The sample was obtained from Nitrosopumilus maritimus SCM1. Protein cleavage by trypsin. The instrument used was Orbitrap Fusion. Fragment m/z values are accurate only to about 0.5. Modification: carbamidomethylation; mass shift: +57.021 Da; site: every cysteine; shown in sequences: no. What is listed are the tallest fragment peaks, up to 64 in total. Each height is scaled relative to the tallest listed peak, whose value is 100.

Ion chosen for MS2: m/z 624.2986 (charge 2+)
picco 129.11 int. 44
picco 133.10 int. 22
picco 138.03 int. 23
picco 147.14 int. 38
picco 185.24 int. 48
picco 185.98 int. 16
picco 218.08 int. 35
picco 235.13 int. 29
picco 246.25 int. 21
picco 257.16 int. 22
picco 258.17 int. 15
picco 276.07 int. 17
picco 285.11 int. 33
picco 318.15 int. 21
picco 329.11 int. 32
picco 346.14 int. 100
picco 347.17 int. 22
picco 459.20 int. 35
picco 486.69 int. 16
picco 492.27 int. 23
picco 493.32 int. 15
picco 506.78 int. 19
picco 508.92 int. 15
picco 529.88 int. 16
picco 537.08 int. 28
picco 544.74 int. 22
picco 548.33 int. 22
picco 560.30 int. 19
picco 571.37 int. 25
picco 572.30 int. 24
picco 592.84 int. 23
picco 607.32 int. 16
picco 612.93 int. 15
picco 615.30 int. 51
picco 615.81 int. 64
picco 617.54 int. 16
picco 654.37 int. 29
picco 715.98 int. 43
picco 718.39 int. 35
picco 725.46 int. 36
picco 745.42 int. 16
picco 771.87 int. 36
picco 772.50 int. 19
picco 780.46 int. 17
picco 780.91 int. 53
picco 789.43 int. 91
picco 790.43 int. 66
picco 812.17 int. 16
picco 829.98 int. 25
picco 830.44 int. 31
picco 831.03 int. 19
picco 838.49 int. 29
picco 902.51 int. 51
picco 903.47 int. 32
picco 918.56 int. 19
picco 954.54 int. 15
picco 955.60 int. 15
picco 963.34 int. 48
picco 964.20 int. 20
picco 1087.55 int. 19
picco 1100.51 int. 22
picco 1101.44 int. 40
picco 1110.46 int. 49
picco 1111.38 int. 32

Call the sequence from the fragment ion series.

Precursor: m/z 624.2986; charge: 2+; neutral mass: 1246.583 Da.

The y series is read from the C-terminus and starts from water plus a proton (19.018):
y1 147.14: +128.12 = K/Q
y2 246.25: +99.11 = V
y? 571.37: +325.12 = a gap, not read here
y? 718.39: +147.02 = perhaps F, or M(+15.99)
y? 789.43: +71.04 = A
y? 902.51: +113.08 = L/I
y? 1087.55: +185.04 = a gap that could be A + N, or G + K/Q
Whole peptide (MH+) minus the last y ion: 160.04 = C(+57.02)

Stepping through the b ions from the N-terminus, beginning from a proton (1.007):
b2 218.08: +217.07 = a gap that could be C(+57.02) + G
b3 346.14: +128.06 = K/Q
b4 459.20: +113.06 = L/I
b? 1101.44: +642.24 = a gap, not read here
Spacing between the final b ion and MH+ minus water: 128.14 = K/Q

b 218.08 plus y 1087.55 differs from the neutral mass plus two protons by 57.03 = G

Putting the steps together: CG(K/Q)LA[gap 147.02][gap 325.12]V(K/Q). This is not a full sequence. Read L as L or I.

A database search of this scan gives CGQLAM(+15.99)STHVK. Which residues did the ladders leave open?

- M(+15.99): calculated 147.035, observed 147.02
- STH: calculated 325.139, observed 325.12
The whole peptide comes to 1246.580 Da, against 1246.583 measured.

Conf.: 0.99
Annotation:
346.14: b3
789.43: y7
615.30: precursor-H2O(2+)
902.51: y8
129.11: y1-H2O
1101.44: b10
147.14: y1
218.08: b2
718.39: y6
459.20: b4
329.11: b3-NH3
903.47: y8 13C
571.37: y5
133.10: a1
246.25: y2
318.15: a3
1087.55: y10